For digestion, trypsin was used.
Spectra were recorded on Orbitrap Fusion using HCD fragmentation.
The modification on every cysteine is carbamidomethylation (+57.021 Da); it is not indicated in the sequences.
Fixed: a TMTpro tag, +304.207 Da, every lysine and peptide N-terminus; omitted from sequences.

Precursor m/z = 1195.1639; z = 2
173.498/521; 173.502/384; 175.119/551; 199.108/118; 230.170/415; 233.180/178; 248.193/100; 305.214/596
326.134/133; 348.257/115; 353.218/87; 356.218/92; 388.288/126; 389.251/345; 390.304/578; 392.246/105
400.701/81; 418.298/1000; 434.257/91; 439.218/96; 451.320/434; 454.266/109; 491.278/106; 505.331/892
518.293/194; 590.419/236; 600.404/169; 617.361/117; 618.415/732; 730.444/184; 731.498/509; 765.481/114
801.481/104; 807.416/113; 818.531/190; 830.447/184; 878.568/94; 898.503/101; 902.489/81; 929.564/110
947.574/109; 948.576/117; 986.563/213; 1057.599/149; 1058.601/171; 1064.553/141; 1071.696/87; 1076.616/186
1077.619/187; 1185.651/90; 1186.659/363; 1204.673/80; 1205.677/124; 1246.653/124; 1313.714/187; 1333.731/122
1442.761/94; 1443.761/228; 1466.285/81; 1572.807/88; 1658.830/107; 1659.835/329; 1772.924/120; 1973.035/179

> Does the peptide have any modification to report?
No, there is none to report.

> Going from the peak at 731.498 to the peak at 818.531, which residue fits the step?
The peaks are 87.033 apart, matching serine (S) with residue mass 87.032.

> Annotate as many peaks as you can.
175.12 = y1, 389.25 = y3, 518.29 = y4, 617.36 = y5, 730.44 = y6, 801.48 = y7, 986.56 = y9, 1057.60 = y10, 1185.65 = y11, 1313.71 = y12, 1442.76 = y13, 1658.83 = y15, 418.30 = b1, 505.33 = b2, 618.42 = b3, 731.50 = b4, 818.53 = b5, 947.57 = b6, 1076.62 = b7, 1204.67 = b8, 898.50 = y8-NH3, 600.40 = b3-H2O, 929.56 = b6-H2O, 1058.60 = b7-H2O, 390.30 = a1, 590.42 = a3, 1186.66 = precursor-NH3^2, 305.21 = whole tag, 948.58 = b6 isotope, 1077.62 = b7 isotope

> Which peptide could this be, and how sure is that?
LSLLSEEQQAANALVETIR, probability 0.99